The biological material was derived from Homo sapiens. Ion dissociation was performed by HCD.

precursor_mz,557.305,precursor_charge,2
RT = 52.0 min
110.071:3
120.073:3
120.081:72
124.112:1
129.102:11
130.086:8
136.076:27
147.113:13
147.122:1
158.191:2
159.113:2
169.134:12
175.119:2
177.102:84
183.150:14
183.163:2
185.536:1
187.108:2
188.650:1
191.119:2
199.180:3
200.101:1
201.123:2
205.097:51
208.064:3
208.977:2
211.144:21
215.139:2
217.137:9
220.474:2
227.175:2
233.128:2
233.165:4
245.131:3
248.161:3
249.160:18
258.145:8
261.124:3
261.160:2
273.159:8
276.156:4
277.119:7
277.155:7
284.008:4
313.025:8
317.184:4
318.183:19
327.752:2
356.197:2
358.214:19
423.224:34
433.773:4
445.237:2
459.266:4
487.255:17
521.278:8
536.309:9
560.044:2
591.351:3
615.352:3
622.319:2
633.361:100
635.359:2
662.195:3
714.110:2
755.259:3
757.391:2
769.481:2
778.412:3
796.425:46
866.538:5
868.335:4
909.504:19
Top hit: GFLYPLFEK (prob. 99%)
Elemental formula: C57H80N10O13 | Backbone bonds with an ion: 7 of 8 | Protein match: N(6)-adenine-specific methyltransferase METTL4 (METTL4, Q8N3J2) | Protein's organism: Homo sapiens
Peak annotations:
y5	633.36
a2	177.10
imm. F	120.08
b2	205.10
y6	796.43
y3	423.22
imm. Y	136.08
int(PL)	211.14
y7	909.50
b3	318.18
int(PLF)	358.21
int(LY-CO)	249.16
int(PLFE)	487.26
int(PL-CO)	183.15
y1	147.11
y1-H2O	129.10
y4	536.31
y1-NH3	130.09
int(FLYP)	521.28
y2-H2O	258.15
int(LY)	277.16
int(FE)	277.12
y2	276.16
y5++	317.18
int(FL-CO)	233.17
y5-H2O	615.35
int(YP)	261.12
y6-H2O	778.41
int(FL)	261.16
int(YP-CO)	233.13